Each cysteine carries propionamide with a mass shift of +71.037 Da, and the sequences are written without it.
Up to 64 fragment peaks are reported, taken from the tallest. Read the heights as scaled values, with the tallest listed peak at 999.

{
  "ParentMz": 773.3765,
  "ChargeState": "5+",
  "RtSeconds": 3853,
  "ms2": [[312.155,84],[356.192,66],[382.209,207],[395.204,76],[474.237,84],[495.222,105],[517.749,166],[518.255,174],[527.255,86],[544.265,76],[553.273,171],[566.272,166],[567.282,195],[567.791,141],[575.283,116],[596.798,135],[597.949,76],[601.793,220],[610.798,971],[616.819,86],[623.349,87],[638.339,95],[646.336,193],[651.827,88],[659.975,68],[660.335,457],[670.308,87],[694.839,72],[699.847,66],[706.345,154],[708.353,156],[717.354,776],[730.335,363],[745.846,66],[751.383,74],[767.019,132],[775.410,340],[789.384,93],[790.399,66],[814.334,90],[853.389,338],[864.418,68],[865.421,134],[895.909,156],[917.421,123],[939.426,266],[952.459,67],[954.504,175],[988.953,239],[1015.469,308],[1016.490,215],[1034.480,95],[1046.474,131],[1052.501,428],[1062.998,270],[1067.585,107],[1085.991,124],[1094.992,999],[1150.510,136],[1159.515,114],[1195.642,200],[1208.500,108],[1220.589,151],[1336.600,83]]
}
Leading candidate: SPSPTVHASSTPAVNIQPDVSGGWDWHAKPGGFGM(+15.99)GSK
Match probability: 90%
Modifications: oxidation on M35; Species: Homo sapiens; Order taken from the database: S1-H7, A8-S9, S10-T11, I16-Q17, G22-W24, D25-K29, P30-F33, G34-K38
Peak labels:
1094.992: y21 2+
610.798: b13 2+
717.354: b15 2+
660.335: b14 2+
1052.501: b11
730.335: y21 3+
853.389: y9
1062.998: y21-CH4SO 2+
939.426: y18 2+
988.953: y19 2+
601.793: b13-H2O 2+
382.209: int. PAVN
518.255: y11-NH3 2+
566.272: b12-H2O 2+
517.749: b11-H2O 2+
708.353: b15-H2O 2+
895.909: y17 2+
706.345: b7
1220.589: b13
1150.510: y22-NH3 2+
1046.474: y20 2+
1085.991: y21-H2O 2+
575.283: b12 2+
495.222: y5
1034.480: b11-H2O
789.384: y9-CH4SO
623.349: int. PAVNIQ
312.155: int. PDV
395.204: int. VHAS
864.418: b9
356.192: int. NIQ
745.846: y14 2+

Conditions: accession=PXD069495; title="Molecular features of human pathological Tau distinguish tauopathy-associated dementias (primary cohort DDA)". This sample is of Homo sapiens origin. Protein cleavage by trypsin. Tandem mass spectra were obtained on timsTOF Pro.